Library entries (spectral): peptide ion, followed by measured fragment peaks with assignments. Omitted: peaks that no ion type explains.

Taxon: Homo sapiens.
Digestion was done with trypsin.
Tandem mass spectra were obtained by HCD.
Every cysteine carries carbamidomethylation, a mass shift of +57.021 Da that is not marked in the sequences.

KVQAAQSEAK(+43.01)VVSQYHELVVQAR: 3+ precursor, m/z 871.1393
101.071 12 Q immonium
110.071 18 H immonium
136.076 17 Y immonium
175.119 33 y1
200.103 35 int QA
210.161 11 b2-H2O
228.134 22 int VQ
228.171 29 b2
246.156 19 y2
271.140 25 int QAA
299.172 25 int VQA
338.218 19 b3-H2O
356.230 39 b3
374.215 38 y3
427.266 22 b4
473.283 59 y4
476.272 35 y8^2
498.303 37 b5
542.789 15 b10^2
557.801 11 y9^2
572.352 44 y5
592.326 16 b11^2
626.362 30 b6
665.350 32 y11^2
685.436 74 y6
714.881 13 y12^2
715.386 19 y12^2 isotope
814.479 83 y7
842.439 15 b8
849.972 14 y14^2
865.465 15 precursor-NH3^3
865.795 30 precursor-NH3^3 isotope
913.472 36 b9
951.536 100 y8
993.525 14 y17^2
1084.567 24 b10
1093.072 16 y19^2
1114.598 73 y9
1120.075 13 y20-NH3^2
1183.646 19 b11
1242.658 28 y10
1329.692 57 y11
1428.750 28 y12
Certainty: 99%

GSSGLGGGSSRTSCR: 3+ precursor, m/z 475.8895
117.066 4 a2
127.051 1 b2-H2O
143.118 3 int GL-CO
145.061 6 b2
158.093 1 y1-NH3
171.113 1 int GL
175.119 9 y1
214.083 5 b3-H2O
271.105 4 b4-H2O
455.714 1 y8^2
484.223 14 y9^2
503.729 3 y10-H2O^2
504.223 4 y10-NH3^2
512.734 100 y10^2
523.233 2 y4
569.276 17 y11^2
597.787 34 y12^2
641.303 31 y13^2
662.309 1 y5-NH3
749.336 2 y6-NH3
1007.436 3 y10-NH3
Certainty: 99%